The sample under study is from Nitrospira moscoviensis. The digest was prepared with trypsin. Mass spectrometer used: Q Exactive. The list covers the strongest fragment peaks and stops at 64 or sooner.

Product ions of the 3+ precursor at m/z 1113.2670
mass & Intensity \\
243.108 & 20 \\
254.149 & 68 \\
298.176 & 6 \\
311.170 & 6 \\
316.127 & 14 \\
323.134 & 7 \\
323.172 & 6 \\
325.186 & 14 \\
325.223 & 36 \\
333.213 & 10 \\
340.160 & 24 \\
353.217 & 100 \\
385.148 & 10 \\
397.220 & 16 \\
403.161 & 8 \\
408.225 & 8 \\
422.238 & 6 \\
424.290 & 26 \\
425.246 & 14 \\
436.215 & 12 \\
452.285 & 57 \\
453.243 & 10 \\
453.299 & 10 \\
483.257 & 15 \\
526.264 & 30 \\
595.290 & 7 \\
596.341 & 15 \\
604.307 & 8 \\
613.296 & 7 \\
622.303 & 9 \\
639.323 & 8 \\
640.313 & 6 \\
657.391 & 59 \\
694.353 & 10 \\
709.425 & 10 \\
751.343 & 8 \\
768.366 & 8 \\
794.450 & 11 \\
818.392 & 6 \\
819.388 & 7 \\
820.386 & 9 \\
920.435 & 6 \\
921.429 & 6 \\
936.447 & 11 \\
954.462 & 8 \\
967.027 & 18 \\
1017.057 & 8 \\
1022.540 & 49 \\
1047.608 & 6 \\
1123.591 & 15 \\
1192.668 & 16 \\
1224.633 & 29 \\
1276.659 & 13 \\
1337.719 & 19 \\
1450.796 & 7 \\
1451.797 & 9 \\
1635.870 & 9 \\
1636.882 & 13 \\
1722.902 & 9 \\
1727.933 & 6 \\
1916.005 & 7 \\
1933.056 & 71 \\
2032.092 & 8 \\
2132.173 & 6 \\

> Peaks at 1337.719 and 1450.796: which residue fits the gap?
The gap is 113.077, which matches leucine or isoleucine (L/I), residue mass 113.084.

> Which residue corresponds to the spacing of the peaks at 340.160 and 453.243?
The gap equals 113.083 and corresponds to leucine or isoleucine (L/I), which has a residue mass of 113.084.

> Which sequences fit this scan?
GANPIWESVPGVVVPLSGQLITTPMHPNISVK - 99%

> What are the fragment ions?
243.108 is b3; 254.149 is int. VPG; 298.176 is int. PLS; 316.127 is int. WE; 323.134 is b4-NH3; 325.186 is int. NPI; 333.213 is y3; 340.160 is b4; 353.217 is int. VPGV; 385.148 is int. WES-H2O; 397.220 is int. PIW; 403.161 is int. WES; 425.246 is a5; 436.215 is b5-NH3; 452.285 is int. PGVVV; 453.243 is b5; 483.257 is int. PLSGQ; 526.264 is int. PIWE; 596.341 is int. PLSGQL; 604.307 is y11-NH3(2+); 613.296 is int. PIWES; 622.303 is b6-NH3; 639.323 is b6; 657.391 is y6; 751.343 is b7-NH3; 768.366 is b7; 794.450 is y7; 936.447 is b9-H2O; 954.462 is b9; 967.027 is y18(2+); 1022.540 is y9; 1123.591 is y10; 1192.668 is y23(2+); 1224.633 is y11; 1337.719 is y12; 1450.796 is y13; 1451.797 is y13 isotope; 1635.870 is y15; 1636.882 is y15 isotope; 1722.902 is y16; 1916.005 is y18-NH3; 1933.056 is y18